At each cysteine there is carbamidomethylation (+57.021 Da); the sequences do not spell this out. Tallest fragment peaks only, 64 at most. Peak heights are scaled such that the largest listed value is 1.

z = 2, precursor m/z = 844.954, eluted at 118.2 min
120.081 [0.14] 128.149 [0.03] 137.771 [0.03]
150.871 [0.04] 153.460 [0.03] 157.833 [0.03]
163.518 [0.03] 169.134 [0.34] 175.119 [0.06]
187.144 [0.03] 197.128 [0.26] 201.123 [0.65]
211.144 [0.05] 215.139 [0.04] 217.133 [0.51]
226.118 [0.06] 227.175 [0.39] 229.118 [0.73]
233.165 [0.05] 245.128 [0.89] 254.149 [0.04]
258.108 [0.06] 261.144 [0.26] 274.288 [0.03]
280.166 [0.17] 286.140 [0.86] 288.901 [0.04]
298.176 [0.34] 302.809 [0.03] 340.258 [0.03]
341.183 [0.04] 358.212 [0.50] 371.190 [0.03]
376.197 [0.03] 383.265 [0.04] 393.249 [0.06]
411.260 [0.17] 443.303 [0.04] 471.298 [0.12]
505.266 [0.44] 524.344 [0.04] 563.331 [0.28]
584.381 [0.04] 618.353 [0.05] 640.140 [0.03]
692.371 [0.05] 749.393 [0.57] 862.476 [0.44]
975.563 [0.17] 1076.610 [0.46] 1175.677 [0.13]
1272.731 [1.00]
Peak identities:
120.081: immonium F
169.134: int PV-CO
175.119: y(1)
187.144: int TL-CO
197.128: int PV
201.123: a(2)
215.139: int TL
227.175: int LI
229.118: b(2)
258.108: int GEA
280.166: int PVT-H2O
286.140: b(3)
298.176: int PVT
371.190: int IGEA
376.197: y(3)-NH3
411.260: int PVTL
524.344: int PVTLI
563.331: y(5)
692.371: y(6)
749.393: y(7)
862.476: y(8)
975.563: y(9)
1076.610: y(10)
1175.677: y(11)
1272.731: y(12)
Candidate sequences: {"DLGMPVTLIGEAVFAR": "99%"}
PTMs: none
Molecular formula: C76H125N19O22S
Intensity explained: 68%
Bond coverage: 11 of 15
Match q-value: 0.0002
Neutral mass: 1687.893 Da

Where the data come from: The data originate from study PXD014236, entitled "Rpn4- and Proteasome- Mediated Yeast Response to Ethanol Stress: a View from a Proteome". The sample comes from Saccharomyces cerevisiae. Sample details: medium: YPD. Enzyme used for proteolysis: trypsin. Recorded on Q Exactive HF.